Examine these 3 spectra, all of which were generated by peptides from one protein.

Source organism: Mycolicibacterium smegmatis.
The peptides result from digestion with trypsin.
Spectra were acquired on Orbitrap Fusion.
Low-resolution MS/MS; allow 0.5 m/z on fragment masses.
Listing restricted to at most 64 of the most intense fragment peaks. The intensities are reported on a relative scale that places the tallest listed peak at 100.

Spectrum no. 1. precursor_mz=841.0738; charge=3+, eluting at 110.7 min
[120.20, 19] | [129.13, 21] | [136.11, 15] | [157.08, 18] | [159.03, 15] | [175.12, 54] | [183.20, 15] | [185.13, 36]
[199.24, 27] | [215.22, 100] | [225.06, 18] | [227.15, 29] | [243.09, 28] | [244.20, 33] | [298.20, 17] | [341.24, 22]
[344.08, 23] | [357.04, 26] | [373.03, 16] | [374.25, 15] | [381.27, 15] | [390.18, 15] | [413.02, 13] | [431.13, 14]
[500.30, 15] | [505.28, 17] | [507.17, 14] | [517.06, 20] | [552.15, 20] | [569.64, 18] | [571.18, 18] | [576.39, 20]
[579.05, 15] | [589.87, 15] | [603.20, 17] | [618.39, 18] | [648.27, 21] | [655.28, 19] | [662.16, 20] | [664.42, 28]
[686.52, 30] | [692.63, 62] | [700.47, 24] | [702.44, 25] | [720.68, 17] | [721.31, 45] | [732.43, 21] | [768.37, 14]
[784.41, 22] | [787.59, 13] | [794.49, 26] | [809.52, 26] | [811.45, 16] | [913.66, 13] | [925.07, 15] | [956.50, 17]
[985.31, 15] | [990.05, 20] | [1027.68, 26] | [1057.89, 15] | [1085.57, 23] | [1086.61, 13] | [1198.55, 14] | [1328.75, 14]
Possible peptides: {"EIFGPENFFLELMDHGLDIER": 0.99}
Interpreted peaks: 120.20 [imm F] | 157.08 [y1-18] | 175.12 [y1] | 215.22 [a2] | 225.06 [b2-18] | 243.09 [b2] | 390.18 [b3] | 655.28 [b6-18 or y11-18^2] | 664.42 [y11^2] | 686.52 [y17-18^3] | 692.63 [y17^3] | 702.44 [y6] | 721.31 [y12^2] | 784.41 [b13^2] | 794.49 [y13^2] | 925.07 [y15^2] | 1085.57 [y9] | 1086.61 [y9 M+1] | 1198.55 [y10]

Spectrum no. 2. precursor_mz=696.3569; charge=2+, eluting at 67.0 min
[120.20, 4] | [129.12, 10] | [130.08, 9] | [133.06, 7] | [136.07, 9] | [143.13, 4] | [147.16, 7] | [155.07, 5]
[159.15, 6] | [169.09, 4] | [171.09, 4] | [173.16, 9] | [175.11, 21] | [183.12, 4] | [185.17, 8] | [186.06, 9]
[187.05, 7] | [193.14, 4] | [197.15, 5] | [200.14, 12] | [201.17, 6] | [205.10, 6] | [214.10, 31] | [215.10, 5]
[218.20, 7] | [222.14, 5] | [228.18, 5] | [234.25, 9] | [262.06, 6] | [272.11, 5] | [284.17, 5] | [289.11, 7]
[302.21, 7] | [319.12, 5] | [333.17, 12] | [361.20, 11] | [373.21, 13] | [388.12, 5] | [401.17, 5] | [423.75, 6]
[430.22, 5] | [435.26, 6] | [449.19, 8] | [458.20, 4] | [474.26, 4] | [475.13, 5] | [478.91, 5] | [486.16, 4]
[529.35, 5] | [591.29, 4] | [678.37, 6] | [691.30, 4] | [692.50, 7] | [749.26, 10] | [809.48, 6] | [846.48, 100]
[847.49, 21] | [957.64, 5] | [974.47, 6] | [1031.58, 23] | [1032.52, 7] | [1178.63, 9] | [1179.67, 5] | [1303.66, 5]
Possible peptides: {"VNFGQPGFAIADR": 0.99}
Interpreted peaks: 120.20 [imm F] | 175.11 [y1] | 186.06 [a2] | 197.15 [b2-17] | 214.10 [b2] | 272.11 [y2-18] | 333.17 [a3] | 361.20 [y3 or b3] | 401.17 [b4-17] | 423.75 [y8^2] | 474.26 [y4] | 529.35 [b5-17] | 692.50 [y6] | 749.26 [y7] | 846.48 [y8] | 974.47 [y9] | 1031.58 [y10 or b10] | 1178.63 [y11] | 1179.67 [y11 M+1]

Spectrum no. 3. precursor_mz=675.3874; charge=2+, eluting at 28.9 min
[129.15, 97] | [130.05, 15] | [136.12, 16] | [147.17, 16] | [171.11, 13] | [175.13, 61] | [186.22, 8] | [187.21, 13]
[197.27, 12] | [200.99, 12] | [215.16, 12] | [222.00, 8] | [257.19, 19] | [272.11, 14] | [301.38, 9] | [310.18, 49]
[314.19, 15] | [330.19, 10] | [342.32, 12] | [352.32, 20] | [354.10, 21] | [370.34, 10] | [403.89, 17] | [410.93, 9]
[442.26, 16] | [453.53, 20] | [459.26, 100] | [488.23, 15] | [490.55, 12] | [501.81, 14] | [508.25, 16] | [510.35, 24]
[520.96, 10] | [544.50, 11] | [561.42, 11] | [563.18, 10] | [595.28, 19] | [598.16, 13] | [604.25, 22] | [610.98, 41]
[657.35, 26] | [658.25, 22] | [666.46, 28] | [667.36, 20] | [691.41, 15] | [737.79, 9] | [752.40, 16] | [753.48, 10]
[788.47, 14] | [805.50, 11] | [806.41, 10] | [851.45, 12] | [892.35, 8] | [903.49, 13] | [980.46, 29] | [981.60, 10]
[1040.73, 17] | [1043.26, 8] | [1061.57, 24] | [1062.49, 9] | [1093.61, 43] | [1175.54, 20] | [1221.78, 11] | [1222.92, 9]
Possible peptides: {"KKLEVLEAEYK": 0.99}
Interpreted peaks: 129.15 [y1-18] | 136.12 [imm Y] | 147.17 [y1] | 257.19 [b2] | 310.18 [y2] | 342.32 [a3] | 352.32 [b3-18] | 370.34 [b3] | 510.35 [y4] | 666.46 [prec-18^2] | 752.40 [y6] | 753.48 [y6 M+1] | 851.45 [y7] | 980.46 [y8] | 981.60 [y8 M+1] | 1040.73 [b9] | 1093.61 [y9] | 1221.78 [y10] | 1222.92 [y10 M+1]

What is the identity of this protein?
DNA polymerase III subunit alpha (dnaE1, I7FDH2).

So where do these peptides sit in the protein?
EIFGPENFFLELMDHGLDIER (186-206), VNFGQPGFAIADR (471-483), KKLEVLEAEYK (745-755).

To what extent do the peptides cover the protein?
4% (45 of 1184 residues).